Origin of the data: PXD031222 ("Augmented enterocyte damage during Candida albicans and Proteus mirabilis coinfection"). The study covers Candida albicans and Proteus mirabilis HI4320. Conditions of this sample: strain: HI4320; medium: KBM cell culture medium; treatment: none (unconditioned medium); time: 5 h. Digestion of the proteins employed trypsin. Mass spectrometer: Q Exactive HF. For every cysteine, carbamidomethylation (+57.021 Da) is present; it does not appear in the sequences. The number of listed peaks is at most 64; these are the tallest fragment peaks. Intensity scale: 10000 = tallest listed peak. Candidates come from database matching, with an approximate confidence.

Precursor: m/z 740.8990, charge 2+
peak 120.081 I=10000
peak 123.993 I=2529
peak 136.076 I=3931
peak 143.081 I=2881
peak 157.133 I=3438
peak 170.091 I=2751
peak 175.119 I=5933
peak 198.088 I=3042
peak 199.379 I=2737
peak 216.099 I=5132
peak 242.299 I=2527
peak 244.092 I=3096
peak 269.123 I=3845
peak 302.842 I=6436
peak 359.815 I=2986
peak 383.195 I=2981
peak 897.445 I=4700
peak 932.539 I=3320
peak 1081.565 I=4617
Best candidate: QSALALNFFSQVR
Confidence in the match: good
Mass error: +0.0 ppm
Share of listed intensity explained: 52%
Protein: DNA helicase (PMI2478, B4EWU5)
Residues: 61-73
Species: Proteus mirabilis
Assignments: {"imm. F": 120.081, "y1+": 175.119, "b2+": 216.099, "y7+": 897.445, "y9+": 1081.565, "b3-H2O+": 269.123, "b2-H2O+": 198.088, "b4-NH3+": 383.195}